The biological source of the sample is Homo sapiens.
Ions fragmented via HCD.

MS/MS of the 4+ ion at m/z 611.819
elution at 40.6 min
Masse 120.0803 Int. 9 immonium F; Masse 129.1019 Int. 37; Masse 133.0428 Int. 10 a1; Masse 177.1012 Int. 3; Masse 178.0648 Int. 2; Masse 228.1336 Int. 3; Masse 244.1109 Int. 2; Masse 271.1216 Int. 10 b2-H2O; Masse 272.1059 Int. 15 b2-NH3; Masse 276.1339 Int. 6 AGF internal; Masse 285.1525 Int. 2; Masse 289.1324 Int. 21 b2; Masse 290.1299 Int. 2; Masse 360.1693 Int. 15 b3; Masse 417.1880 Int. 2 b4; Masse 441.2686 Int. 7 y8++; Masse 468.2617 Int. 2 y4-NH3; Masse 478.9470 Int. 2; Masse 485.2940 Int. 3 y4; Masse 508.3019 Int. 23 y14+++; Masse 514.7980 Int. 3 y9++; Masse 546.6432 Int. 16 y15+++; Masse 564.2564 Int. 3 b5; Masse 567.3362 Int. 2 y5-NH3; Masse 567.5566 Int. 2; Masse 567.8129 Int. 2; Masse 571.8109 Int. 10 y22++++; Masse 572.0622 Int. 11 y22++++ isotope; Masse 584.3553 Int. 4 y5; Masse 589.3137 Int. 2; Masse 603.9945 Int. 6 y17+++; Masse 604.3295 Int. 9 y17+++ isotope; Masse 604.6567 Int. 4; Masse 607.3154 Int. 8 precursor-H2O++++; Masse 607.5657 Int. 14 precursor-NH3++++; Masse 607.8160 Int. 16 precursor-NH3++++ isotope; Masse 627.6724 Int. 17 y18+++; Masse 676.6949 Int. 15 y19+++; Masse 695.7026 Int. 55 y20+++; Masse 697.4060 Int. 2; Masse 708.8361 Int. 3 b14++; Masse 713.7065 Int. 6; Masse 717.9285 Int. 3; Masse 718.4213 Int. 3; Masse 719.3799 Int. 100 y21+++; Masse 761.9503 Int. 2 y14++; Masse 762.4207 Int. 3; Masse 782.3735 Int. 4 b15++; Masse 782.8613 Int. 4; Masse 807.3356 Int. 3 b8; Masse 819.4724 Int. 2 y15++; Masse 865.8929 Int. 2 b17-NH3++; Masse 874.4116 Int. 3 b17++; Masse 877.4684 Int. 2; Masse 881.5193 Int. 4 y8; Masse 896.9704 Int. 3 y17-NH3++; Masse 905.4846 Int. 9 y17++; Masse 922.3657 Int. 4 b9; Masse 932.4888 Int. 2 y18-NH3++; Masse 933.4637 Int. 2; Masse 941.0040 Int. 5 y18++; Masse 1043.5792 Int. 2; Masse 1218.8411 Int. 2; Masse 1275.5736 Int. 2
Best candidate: C(cam)KAGFAGDDAPRAVFPSIVGRPR (prob. 0.99)
Modifications: carbamidomethylation on C1
Molecular formula: C107H170N34O30S
Calculated monoisotopic mass: 2443.2543 Da
Bond coverage: 13 of 22
Neutral mass: 2443.247 Da
Stretches of unproven order: G7-D8, A10-V14, P16-S17, G20-R23